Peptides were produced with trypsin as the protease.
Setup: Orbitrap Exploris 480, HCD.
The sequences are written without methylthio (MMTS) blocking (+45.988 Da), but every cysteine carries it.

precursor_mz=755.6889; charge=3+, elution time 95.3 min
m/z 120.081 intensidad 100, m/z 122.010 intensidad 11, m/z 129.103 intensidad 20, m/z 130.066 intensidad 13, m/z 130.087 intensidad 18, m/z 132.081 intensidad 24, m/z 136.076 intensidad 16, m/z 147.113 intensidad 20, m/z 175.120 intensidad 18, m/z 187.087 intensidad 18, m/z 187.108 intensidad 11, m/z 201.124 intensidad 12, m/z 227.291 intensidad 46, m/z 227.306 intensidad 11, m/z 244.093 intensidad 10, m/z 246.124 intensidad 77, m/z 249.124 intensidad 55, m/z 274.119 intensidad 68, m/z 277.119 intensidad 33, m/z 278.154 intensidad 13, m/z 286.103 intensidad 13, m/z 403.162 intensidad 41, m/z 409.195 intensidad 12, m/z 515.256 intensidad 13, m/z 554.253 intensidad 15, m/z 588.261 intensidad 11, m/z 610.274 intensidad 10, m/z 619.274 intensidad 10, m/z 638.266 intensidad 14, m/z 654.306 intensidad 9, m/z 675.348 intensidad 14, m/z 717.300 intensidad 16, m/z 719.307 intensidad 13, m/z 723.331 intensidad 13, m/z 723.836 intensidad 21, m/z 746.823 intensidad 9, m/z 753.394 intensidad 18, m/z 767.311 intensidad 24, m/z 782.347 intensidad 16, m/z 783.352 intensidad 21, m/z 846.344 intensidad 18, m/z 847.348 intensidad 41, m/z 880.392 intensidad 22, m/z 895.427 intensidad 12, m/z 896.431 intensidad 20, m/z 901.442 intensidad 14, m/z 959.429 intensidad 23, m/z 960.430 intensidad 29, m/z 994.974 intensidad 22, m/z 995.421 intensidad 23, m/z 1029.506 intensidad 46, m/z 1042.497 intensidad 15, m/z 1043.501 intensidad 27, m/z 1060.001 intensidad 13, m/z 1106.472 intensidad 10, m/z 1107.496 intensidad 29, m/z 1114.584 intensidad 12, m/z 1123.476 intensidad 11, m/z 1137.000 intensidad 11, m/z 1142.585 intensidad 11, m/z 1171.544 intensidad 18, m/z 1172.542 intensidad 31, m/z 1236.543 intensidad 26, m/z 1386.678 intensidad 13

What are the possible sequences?
FEELRPEQIQDLENDMMK
ID confidence: 99%
Runners-up: none in contention

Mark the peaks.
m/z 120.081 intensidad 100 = F immonium, m/z 122.010 intensidad 11 = ?, m/z 129.103 intensidad 20 = y1-H2O, m/z 130.066 intensidad 13 = ?, m/z 130.087 intensidad 18 = y1-NH3, m/z 132.081 intensidad 24 = ?, m/z 136.076 intensidad 16 = ?, m/z 147.113 intensidad 20 = y1, m/z 175.120 intensidad 18 = ?, m/z 187.087 intensidad 18 = ?, m/z 187.108 intensidad 11 = ?, m/z 201.124 intensidad 12 = ?, m/z 227.291 intensidad 46 = ?, m/z 227.306 intensidad 11 = ?, m/z 244.093 intensidad 10 = ?, m/z 246.124 intensidad 77 = ?, m/z 249.124 intensidad 55 = a2, m/z 274.119 intensidad 68 = ?, m/z 277.119 intensidad 33 = b2, m/z 278.154 intensidad 13 = y2, m/z 286.103 intensidad 13 = ?, m/z 403.162 intensidad 41 = ?, m/z 409.195 intensidad 12 = y3, m/z 515.256 intensidad 13 = b8++, m/z 554.253 intensidad 15 = ?, m/z 588.261 intensidad 11 = ?, m/z 610.274 intensidad 10 = y10-NH3++, m/z 619.274 intensidad 10 = ?, m/z 638.266 intensidad 14 = y5, m/z 654.306 intensidad 9 = ?, m/z 675.348 intensidad 14 = b5, m/z 717.300 intensidad 16 = ?, m/z 719.307 intensidad 13 = ?, m/z 723.331 intensidad 13 = ?, m/z 723.836 intensidad 21 = ?, m/z 746.823 intensidad 9 = ?, m/z 753.394 intensidad 18 = ?, m/z 767.311 intensidad 24 = y6, m/z 782.347 intensidad 16 = ?, m/z 783.352 intensidad 21 = ?, m/z 846.344 intensidad 18 = ?, m/z 847.348 intensidad 41 = ?, m/z 880.392 intensidad 22 = y7, m/z 895.427 intensidad 12 = ?, m/z 896.431 intensidad 20 = ?, m/z 901.442 intensidad 14 = b7, m/z 959.429 intensidad 23 = ?, m/z 960.430 intensidad 29 = ?, m/z 994.974 intensidad 22 = y16++, m/z 995.421 intensidad 23 = y8, m/z 1029.506 intensidad 46 = b8, m/z 1042.497 intensidad 15 = ?, m/z 1043.501 intensidad 27 = ?, m/z 1060.001 intensidad 13 = ?, m/z 1106.472 intensidad 10 = ?, m/z 1107.496 intensidad 29 = ?, m/z 1114.584 intensidad 12 = ?, m/z 1123.476 intensidad 11 = y9, m/z 1137.000 intensidad 11 = ?, m/z 1142.585 intensidad 11 = b9, m/z 1171.544 intensidad 18 = ?, m/z 1172.542 intensidad 31 = ?, m/z 1236.543 intensidad 26 = ?, m/z 1386.678 intensidad 13 = ?

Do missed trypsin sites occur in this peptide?
None.

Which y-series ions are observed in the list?
y1, y2, y3, y5, y6, y7, y8, y9 and y16.